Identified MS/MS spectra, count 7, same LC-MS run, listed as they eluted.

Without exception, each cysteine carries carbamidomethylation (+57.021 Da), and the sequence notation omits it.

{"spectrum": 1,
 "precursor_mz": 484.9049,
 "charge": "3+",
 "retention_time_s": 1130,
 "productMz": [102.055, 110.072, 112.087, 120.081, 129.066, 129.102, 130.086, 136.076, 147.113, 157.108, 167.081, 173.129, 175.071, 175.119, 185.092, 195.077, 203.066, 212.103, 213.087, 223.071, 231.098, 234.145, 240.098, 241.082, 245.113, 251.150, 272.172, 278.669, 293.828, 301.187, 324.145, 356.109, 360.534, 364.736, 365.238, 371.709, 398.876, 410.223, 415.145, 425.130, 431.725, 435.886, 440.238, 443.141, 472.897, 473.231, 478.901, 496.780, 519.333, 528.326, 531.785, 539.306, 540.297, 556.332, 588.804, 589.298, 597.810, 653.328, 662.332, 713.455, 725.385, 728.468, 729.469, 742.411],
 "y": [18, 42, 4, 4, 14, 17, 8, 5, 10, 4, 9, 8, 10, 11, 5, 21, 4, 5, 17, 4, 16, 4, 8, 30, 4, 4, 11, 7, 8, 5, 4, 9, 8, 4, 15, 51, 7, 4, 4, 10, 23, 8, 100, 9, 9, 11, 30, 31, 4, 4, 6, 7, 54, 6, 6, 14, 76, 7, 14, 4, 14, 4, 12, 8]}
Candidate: EEDSIHWQRPR (99%)
Chemical formula: C62H93N21O20
Calculated monoisotopic mass: 1451.6906 Da
Error: +1.6 ppm
Fragment matches:
| m/z | ion |
|---|---|
| 102.06 | a(1) |
| 110.07 | H immonium |
| 112.09 | R-17 immonium |
| 157.11 | y(1)-18 |
| 175.07 | internal DS-28 |
| 175.12 | y(1) |
| 203.07 | internal DS |
| 231.10 | a(2) |
| 241.08 | b(2)-18 |
| 251.15 | internal IH |
| 272.17 | y(2) |
| 278.67 | y(4)^2 |
| 324.15 | internal HW |
| 356.11 | b(3)-18 |
| 360.53 | y(8)^3 |
| 371.71 | y(5)^2 |
| 398.88 | y(9)^3 |
| 431.73 | y(6)-17^2 |
| 440.24 | y(6)^2 |
| 443.14 | b(4)-18 |
| 478.90 | parent-18^3 |
| 496.78 | y(7)^2 |
| 531.79 | y(8)-17^2 |
| 539.31 | y(4)-17 |
| 540.30 | y(8)^2 |
| 556.33 | y(4) |
| 588.80 | y(9)-18^2 |
| 589.30 | y(9)-17^2 |
| 597.81 | y(9)^2 |
| 653.33 | y(10)-18^2 |
| 662.33 | y(10)^2 |
| 725.39 | y(5)-17 |
| 742.41 | y(5) |

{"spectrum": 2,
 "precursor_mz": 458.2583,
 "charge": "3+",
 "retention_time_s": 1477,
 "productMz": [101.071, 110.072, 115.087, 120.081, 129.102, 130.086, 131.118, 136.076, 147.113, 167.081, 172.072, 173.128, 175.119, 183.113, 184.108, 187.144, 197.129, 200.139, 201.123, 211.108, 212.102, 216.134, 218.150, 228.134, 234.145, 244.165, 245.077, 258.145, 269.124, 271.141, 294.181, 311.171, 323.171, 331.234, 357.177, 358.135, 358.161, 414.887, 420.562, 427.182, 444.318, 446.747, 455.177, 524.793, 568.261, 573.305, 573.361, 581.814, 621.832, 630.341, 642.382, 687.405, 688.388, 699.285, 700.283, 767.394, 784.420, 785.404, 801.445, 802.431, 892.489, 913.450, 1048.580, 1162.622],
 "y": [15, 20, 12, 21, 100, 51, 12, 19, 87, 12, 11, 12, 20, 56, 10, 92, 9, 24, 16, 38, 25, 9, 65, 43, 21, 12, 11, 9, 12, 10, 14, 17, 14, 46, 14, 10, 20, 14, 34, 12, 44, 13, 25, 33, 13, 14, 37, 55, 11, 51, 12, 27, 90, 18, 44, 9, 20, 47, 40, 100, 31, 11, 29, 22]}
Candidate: IPNGVYRPELSK (99%)
Chemical formula: C62H101N17O18
Calculated monoisotopic mass: 1371.7510 Da
Error: +1.5 ppm
Fragment matches:
| m/z | ion |
|---|---|
| 129.10 | y(1)-18 |
| 130.09 | y(1)-17 |
| 136.08 | Y immonium |
| 147.11 | y(1) |
| 216.13 | y(2)-18 |
| 234.15 | y(2) |
| 269.12 | internal PNG |
| 271.14 | internal NGV |
| 420.56 | y(11)^3 |
| 446.75 | y(7)^2 |
| 524.79 | y(9)^2 |
| 573.31 | y(10)-17^2 |
| 581.81 | y(10)^2 |
| 621.83 | y(11)-17^2 |
| 630.34 | y(11)^2 |
| 892.49 | y(7) |
| 1048.58 | y(9) |
| 1162.62 | y(10) |
Probably co-isolated: LNNELLAK (2+, m/z 457.77): y(2) 218.15, b(2) 228.13, y(3) 331.23, y(4) 444.32, y(5) 573.36, y(6) 687.41, y(7) 801.45

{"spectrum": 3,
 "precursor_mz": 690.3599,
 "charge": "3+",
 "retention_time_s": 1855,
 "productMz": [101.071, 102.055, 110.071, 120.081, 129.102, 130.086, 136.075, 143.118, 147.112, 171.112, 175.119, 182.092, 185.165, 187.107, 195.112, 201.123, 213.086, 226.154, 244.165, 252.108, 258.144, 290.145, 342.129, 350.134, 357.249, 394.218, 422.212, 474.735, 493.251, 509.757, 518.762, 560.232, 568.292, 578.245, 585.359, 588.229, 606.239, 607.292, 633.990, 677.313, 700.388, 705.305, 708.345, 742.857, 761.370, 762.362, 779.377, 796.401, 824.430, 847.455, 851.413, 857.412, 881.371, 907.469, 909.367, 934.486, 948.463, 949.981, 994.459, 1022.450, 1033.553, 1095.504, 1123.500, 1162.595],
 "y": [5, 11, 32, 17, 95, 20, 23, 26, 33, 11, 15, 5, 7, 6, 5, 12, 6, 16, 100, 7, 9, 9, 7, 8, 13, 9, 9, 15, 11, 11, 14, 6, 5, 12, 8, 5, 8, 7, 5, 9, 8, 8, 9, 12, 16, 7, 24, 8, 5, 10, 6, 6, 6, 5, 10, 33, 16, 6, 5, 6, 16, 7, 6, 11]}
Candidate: AVNHANTAKEVSFDVELPK (99%)
Chemical formula: C91H145N25O30
Calculated monoisotopic mass: 2068.0589 Da
Error: -0.5 ppm
Fragment matches:
| m/z | ion |
|---|---|
| 102.06 | E immonium |
| 110.07 | H immonium |
| 120.08 | F immonium |
| 129.10 | y(1)-18 |
| 130.09 | y(1)-17 |
| 143.12 | a(2) |
| 147.11 | y(1) |
| 171.11 | b(2) |
| 187.11 | internal VS |
| 226.15 | y(2)-18 |
| 244.17 | y(2) |
| 252.11 | internal NH |
| 258.14 | internal KE |
| 350.13 | internal SFD |
| 357.25 | y(3) |
| 394.22 | a(4) |
| 422.21 | b(4) |
| 493.25 | b(5) |
| 509.76 | b(10)-18^2 |
| 518.76 | b(10)^2 |
| 568.29 | b(11)^2 |
| 585.36 | y(5) |
| 607.29 | b(6) |
| 700.39 | y(6) |
| 708.35 | b(7) |
| 742.86 | b(14)^2 |
| 761.37 | b(8)-18 |
| 779.38 | b(8) |
| 824.43 | y(15)^2 |
| 847.46 | y(7) |
| 907.47 | b(9) |
| 934.49 | y(8) |
| 949.98 | y(17)^2 |
| 1033.55 | y(9) |
| 1162.60 | y(10) |

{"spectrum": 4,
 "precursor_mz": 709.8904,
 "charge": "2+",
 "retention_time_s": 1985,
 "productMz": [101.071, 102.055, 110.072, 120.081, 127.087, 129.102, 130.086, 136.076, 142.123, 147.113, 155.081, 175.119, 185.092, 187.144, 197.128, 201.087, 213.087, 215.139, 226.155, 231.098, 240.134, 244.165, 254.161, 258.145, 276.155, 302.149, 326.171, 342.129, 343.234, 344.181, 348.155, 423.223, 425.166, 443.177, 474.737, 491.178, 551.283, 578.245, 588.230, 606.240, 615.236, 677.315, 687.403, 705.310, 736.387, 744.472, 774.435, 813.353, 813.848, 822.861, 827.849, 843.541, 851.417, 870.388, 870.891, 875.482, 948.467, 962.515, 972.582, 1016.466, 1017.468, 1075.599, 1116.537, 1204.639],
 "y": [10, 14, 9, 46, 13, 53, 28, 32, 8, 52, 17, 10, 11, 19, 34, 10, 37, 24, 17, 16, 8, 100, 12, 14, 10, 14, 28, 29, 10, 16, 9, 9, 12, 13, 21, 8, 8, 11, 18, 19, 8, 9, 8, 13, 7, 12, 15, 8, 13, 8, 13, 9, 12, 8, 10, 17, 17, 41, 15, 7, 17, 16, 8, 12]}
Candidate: ITELSTSAQEVIK (99%)
Chemical formula: C61H107N15O23
Calculated monoisotopic mass: 1417.7664 Da
Error: -0.1 ppm
Fragment matches:
| m/z | ion |
|---|---|
| 101.07 | Q immonium |
| 102.06 | E immonium |
| 129.10 | y(1)-18 |
| 130.09 | y(1)-17 |
| 147.11 | y(1) |
| 187.14 | a(2) |
| 197.13 | b(2)-18 |
| 215.14 | b(2) |
| 326.17 | b(3)-18 |
| 344.18 | b(3) |
| 687.40 | y(6) |
| 774.44 | y(7) |
| 875.48 | y(8) |
| 962.52 | y(9) |
| 1075.60 | y(10) |
| 1204.64 | y(11) |

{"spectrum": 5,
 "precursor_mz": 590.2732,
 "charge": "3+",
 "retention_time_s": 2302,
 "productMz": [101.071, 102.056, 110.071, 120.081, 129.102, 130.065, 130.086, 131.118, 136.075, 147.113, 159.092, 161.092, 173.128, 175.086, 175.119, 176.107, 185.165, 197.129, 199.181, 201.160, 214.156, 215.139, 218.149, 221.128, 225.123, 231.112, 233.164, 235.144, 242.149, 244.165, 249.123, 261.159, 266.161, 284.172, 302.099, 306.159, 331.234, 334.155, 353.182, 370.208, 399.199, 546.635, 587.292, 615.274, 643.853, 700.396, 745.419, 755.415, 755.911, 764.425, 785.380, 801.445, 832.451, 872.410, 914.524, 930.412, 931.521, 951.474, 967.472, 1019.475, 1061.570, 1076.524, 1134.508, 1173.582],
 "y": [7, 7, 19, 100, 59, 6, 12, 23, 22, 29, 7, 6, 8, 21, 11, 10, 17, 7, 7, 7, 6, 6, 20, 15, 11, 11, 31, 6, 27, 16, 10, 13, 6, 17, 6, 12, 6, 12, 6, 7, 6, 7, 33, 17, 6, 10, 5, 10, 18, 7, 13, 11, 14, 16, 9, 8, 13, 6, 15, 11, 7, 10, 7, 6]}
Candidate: IFTSDADFSGITDDHK (99%)
Chemical formula: C77H113N19O29
Calculated monoisotopic mass: 1767.7952 Da
Error: +1.5 ppm
Fragment matches:
| m/z | ion |
|---|---|
| 110.07 | H immonium |
| 120.08 | F immonium |
| 129.10 | y(1)-18 |
| 130.09 | y(1)-17 |
| 147.11 | y(1) |
| 233.16 | a(2) |
| 261.16 | b(2) |
| 266.16 | y(2)-18 |
| 284.17 | y(2) |
| 302.10 | internal DAD |
| 399.20 | y(3) |
| 615.27 | y(5) |
| 785.38 | y(7) |
| 872.41 | y(8) |
| 1019.48 | y(9) |
| 1134.51 | y(10) |

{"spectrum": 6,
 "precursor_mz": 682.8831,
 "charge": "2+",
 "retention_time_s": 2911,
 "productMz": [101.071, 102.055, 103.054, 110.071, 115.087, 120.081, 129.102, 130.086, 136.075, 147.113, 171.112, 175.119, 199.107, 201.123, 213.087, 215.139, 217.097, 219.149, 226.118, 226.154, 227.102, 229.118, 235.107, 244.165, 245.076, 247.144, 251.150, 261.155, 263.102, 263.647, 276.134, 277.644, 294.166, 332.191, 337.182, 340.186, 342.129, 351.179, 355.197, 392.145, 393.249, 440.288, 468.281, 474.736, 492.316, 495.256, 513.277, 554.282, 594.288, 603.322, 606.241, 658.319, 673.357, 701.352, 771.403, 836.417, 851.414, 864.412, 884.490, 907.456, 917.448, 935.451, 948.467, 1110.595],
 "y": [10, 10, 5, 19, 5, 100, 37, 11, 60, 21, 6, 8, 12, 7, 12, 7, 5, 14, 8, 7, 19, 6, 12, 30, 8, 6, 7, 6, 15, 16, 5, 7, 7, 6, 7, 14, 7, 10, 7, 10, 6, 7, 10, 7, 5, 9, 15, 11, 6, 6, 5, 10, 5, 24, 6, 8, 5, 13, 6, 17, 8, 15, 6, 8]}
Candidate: VFQQQLEVFVK (90%)
Chemical formula: C65H101N15O17
Calculated monoisotopic mass: 1363.7500 Da
Error: +1.2 ppm
Fragment matches:
| m/z | ion |
|---|---|
| 101.07 | Q immonium |
| 102.06 | E immonium |
| 120.08 | F immonium |
| 129.10 | y(1)-18 |
| 130.09 | y(1)-17 |
| 147.11 | y(1) |
| 219.15 | a(2) |
| 247.14 | b(2) |
| 393.25 | y(3) |
| 492.32 | y(4) |
Probably co-isolated: RHPYFYAPELLYYANK (3+, m/z 682.35): y(2) 261.16, b(2) 294.17, y(3) 332.19, y(4) 495.26, b(4) 554.28, y(5) 658.32, b(5) 701.35, y(6) 771.40, b(6) 864.41, y(7) 884.49, b(7) 935.45

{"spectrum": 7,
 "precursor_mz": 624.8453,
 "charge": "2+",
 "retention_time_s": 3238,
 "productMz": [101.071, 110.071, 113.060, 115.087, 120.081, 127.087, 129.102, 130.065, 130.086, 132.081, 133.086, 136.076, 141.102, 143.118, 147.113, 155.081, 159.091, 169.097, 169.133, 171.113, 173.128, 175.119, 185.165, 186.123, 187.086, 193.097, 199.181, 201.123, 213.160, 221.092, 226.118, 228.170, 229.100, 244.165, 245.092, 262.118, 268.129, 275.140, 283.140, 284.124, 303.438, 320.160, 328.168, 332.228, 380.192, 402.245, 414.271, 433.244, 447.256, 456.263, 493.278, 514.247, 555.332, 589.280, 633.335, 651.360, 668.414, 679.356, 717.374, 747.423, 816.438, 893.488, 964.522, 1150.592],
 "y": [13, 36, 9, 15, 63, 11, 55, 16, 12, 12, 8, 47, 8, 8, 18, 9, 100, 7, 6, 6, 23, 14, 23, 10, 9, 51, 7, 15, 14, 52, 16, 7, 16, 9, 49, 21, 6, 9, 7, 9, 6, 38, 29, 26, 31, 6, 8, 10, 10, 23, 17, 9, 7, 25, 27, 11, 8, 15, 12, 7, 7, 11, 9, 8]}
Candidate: GYVIVKPMVWG (99%)
Chemical formula: C61H93N13O13S
Calculated monoisotopic mass: 1247.6737 Da
Error: +1.9 ppm
Fragment matches:
| m/z | ion |
|---|---|
| 136.08 | Y immonium |
| 159.09 | W immonium |
| 193.10 | a(2) |
| 221.09 | b(2) |
| 262.12 | y(2) |
| 320.16 | b(3) |
| 328.17 | internal PMV |
| 433.24 | b(4) |
| 456.26 | internal VKPM |
| 514.25 | internal PMVW |
| 589.28 | y(5) |
| 717.37 | y(6) |
| 816.44 | y(7) |

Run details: Cleaved with trypsin. MS/MS acquired on Q Exactive HF-X.